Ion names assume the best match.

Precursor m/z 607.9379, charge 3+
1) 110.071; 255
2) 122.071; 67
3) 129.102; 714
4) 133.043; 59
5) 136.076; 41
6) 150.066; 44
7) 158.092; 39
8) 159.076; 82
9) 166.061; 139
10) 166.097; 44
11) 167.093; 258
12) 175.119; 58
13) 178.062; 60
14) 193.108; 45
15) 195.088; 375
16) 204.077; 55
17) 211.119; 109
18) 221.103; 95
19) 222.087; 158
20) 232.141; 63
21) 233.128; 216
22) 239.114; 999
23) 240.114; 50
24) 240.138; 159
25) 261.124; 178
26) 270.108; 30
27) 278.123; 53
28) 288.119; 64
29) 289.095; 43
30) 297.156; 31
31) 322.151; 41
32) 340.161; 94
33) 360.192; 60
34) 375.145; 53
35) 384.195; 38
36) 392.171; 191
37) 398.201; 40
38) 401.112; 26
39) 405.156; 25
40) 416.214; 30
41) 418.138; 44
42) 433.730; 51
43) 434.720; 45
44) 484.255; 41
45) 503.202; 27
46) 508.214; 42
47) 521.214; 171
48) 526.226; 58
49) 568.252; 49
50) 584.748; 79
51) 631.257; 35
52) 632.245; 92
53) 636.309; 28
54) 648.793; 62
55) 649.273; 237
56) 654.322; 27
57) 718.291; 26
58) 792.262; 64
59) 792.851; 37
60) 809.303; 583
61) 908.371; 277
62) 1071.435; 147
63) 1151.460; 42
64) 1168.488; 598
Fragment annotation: H immonium at 110.071 | C(cam) immonium at 133.043 | Y immonium at 136.076 | y1-NH3 at 158.092 | internal-TG at 159.076 | y1 at 175.119 | a2 at 211.119 | b2-H2O at 221.103 | y2 at 232.141 | internal-PY-CO at 233.128 | b2 at 239.114 | internal-PY at 261.124 | internal-TGE-H2O at 270.108 | internal-TGE at 288.119 | internal-C(cam)Q at 289.095 | b3-H2O at 322.151 | b3 at 340.161 | internal-PYV at 360.192 | y3-NH3 at 375.145 | y3 at 392.171 | y6++ at 405.156 | internal-TGEK at 416.214 | internal-C(cam)QE at 418.138 | y4-H2O at 503.202 | b5-H2O at 508.214 | y4 at 521.214 | b5 at 526.226 | y9++ at 584.748 | y5-H2O at 631.257 | y5-NH3 at 632.245 | b6-H2O at 636.309 | y10++ at 648.793 | y5 at 649.273 | b6 at 654.322 | y6 at 809.303 | y7 at 908.371 | y8 at 1071.435 | y9-NH3 at 1151.460 | y9 at 1168.488
Call: THTGEKPYVC(cam)QEC(cam)GR
Conf.: 99%
Competing matches: -
Mods: carbamidomethylation on C10 and carbamidomethylation on C13; Calculated mass: 1820.7934 Da; Precursor mass error: -0.8 ppm; Matched intensity: 67%; Observed mass: 1820.792 Da; Stretches of unproven order: T1-H2, G4-E5

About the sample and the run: Sample details: run type: standard. Fragmentation technique: HCD. Source: synthetic peptides.